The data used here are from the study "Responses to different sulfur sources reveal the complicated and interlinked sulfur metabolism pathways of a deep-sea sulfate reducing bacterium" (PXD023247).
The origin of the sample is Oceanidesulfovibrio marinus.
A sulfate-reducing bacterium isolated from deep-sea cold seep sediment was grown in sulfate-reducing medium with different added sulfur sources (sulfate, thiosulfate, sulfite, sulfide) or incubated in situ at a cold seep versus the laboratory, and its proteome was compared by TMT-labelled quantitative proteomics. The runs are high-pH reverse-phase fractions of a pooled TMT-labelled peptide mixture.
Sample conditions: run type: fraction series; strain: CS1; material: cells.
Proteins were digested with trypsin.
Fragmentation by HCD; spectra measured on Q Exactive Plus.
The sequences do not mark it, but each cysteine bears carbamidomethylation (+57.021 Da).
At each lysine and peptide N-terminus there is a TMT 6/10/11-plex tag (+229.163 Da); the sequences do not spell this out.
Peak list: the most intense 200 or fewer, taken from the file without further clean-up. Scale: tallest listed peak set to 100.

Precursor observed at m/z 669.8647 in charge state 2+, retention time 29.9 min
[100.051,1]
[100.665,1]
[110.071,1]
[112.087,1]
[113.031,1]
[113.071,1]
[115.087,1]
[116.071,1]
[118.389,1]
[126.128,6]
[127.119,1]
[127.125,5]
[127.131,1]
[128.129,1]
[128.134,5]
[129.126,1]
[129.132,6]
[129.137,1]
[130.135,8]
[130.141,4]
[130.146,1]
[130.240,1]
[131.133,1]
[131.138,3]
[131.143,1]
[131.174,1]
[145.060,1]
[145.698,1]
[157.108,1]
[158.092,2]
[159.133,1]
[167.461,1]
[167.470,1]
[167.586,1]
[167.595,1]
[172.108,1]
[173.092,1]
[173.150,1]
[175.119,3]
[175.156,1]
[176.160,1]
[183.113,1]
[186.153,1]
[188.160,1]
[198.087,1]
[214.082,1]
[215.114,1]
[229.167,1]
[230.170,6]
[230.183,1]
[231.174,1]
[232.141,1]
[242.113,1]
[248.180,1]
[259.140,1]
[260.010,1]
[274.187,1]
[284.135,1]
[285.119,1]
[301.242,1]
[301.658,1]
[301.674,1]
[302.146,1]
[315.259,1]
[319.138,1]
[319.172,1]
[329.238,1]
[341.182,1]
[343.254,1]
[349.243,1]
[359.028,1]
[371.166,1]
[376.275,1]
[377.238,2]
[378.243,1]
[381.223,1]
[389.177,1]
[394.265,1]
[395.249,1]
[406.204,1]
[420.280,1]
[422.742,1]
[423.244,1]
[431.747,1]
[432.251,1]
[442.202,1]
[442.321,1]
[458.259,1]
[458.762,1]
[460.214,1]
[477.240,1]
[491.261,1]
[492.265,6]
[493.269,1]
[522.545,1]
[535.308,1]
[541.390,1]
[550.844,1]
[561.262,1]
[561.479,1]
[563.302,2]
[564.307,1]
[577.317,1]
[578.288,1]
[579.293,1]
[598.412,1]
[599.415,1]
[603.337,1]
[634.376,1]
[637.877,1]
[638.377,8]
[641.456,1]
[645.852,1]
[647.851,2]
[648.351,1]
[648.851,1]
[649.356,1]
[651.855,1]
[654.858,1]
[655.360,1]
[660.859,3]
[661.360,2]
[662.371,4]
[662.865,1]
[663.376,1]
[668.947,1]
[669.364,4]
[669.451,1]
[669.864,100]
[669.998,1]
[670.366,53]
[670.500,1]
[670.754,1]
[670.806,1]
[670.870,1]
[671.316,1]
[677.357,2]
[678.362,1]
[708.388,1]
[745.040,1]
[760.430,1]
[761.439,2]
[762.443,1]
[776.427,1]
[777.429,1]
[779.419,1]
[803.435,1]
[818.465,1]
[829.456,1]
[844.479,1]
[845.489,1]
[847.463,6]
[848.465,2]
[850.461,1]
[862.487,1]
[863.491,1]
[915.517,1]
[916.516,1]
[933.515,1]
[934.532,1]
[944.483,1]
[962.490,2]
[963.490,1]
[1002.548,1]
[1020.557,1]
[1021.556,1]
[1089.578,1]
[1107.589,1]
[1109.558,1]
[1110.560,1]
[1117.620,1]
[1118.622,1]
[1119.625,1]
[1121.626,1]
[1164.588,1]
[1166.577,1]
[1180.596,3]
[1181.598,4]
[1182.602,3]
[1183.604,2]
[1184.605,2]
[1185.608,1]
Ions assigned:
- y1, 175.12
- y2, 232.14
- y3, 319.17
- y4, 406.20
- y5, 477.24
- y6, 578.29
- y7, 677.36
- y8, 776.43
- y9, 847.46
- y10, 962.49
- b1, 377.24
- b2, 492.27
- b3, 563.30
- b4, 662.37
- b5, 761.44
- b6, 862.49
- b8, 1020.56
- b9, 1107.59
- y1-H2O, 157.11
- y1-NH3, 158.09
- y2-NH3, 215.11
- y3-NH3, 302.15
- y4-NH3, 389.18
- y5-NH3, 460.21
- y6-NH3, 561.26
- y9-H2O, 829.46
- y10-H2O, 944.48
- b6-H2O, 844.48
- b7-H2O, 915.52
- b8-H2O, 1002.55
- b9-H2O, 1089.58
- a1, 349.24
- a3, 535.31
- a4, 634.38
- prec-H2O++, 660.86
- prec++, 669.86
- internal SG, 145.06
- internal TA, 173.09
- imm(R-NH3), 112.09
- tag ion, 230.17
- reporter ion, 126.13
- reporter ion, 127.12
- reporter ion, 127.13
- reporter ion, 127.13
- reporter ion, 128.13
- reporter ion, 128.13
- reporter ion, 129.13
- reporter ion, 129.13
- reporter ion, 129.14
- reporter ion, 130.14
- reporter ion, 130.14
- reporter ion, 130.15
- reporter ion, 131.13
- reporter ion, 131.14
- reporter ion, 131.14
- tag ion M+1, 231.17
- b1 M+1, 378.24
- b2 M+1, 493.27
- b3 M+1, 564.31
- y6 M+1, 579.29
- prec-H2O++ M+1, 661.36
- b4 M+1, 663.38
- prec++ M+1, 670.37
- y7 M+1, 678.36
- b5 M+1, 762.44
- y8 M+1, 777.43
- b6-H2O M+1, 845.49
- y9 M+1, 848.47
- b6 M+1, 863.49
- b7-H2O M+1, 916.52
- y10 M+1, 963.49
- b8 M+1, 1021.56
Peptide candidates:
  FDAVVTASSGR | very high
PTMs: only the fixed ones
Error: +0.5 ppm
Explained intensity: 81%
Precursor neutral mass: 1337.715 Da